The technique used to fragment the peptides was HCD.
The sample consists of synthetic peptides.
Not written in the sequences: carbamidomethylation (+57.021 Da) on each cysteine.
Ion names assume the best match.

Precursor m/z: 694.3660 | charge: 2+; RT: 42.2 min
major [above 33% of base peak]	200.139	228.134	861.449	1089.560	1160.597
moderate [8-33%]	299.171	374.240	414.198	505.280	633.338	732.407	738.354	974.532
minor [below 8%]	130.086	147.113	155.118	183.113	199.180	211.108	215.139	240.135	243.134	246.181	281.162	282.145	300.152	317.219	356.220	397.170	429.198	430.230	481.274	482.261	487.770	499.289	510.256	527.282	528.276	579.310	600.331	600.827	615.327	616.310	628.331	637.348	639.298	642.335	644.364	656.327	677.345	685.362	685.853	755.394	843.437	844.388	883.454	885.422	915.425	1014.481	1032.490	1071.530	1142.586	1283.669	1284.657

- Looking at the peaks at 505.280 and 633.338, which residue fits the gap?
  The spacing of 128.058 matches glutamine (Q), whose residue mass is 128.059.

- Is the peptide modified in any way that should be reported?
  No.

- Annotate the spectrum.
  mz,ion
130.086,y1-NH3
147.113,y1
200.139,a2
211.108,b2-NH3
215.139,int(LE-CO)
228.134,b2
243.134,int(LE)
246.181,y2
281.162,b3-H2O
282.145,b3-NH3
299.171,b3
317.219,y3
374.240,y4
397.170,b4-NH3
414.198,b4
429.198,int(ADLE)
487.770,y9++
499.289,a5
505.280,y5
510.256,b5-NH3
527.282,b5
616.310,y6-NH3
628.331,a6
633.338,y6
637.348,y12++
639.298,b6-NH3
656.327,b6
685.362,precursor-H2O++
685.853,precursor-NH3++
732.407,y7
755.394,b7
843.437,y8-H2O
861.449,y8
883.454,b8
974.532,y9
1089.560,y10
1142.586,y11-H2O
1160.597,y11

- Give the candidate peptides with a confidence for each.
  NLADLEVQMGAVK 0.99

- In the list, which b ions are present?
  b2, b3, b4, b5, b6, b7 and b8.